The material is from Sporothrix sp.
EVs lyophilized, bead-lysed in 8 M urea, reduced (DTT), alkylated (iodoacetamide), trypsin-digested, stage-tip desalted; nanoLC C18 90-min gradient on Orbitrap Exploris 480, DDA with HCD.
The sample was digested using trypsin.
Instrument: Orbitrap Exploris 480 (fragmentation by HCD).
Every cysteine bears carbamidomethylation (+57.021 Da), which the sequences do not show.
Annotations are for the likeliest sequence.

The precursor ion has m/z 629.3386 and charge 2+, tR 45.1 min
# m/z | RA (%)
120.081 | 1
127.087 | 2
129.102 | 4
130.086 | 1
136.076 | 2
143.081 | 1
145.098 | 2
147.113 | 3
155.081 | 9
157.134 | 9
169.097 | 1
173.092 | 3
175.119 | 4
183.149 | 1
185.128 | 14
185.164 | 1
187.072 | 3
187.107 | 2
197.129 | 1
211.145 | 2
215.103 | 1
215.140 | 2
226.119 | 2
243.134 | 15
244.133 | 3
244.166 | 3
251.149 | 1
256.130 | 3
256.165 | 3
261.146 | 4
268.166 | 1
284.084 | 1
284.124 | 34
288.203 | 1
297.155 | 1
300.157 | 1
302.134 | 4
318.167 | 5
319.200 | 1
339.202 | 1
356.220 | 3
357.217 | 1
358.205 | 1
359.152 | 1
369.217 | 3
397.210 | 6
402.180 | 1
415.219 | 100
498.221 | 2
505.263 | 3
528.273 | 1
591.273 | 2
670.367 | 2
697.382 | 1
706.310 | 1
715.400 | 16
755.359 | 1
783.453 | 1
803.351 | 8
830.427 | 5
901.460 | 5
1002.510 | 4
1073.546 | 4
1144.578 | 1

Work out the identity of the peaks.
147.113,y1
319.200,y3
505.263,y5
715.400,y7
358.205,y7++
830.427,y8
901.460,y9
1002.510,y10
1073.546,y11
1144.578,y12
185.128,b2
256.165,b3
357.217,b4
129.102,y1-H2O
130.086,y1-NH3
697.382,y7-H2O
528.273,y11-H2O++
339.202,b4-H2O
157.134,a2
268.166,int PLG
284.124,int ADP
300.157,int LGE
302.134,int EAT
397.210,int ADPL

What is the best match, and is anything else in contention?
LAATADPLGEATK
Probability: 0.99

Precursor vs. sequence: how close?
Since the calculated m/z is 629.3379, the error works out to +1.1 ppm.

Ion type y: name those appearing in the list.
y1, y3, y5, y7, y8, y9, y10, y11 and y12.

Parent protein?
Peptide alpha-N-acetyltransferase (SEPCBS119000_005297, A0ABP0DWT4, Sporothrix epigloea), residues 668 to 680.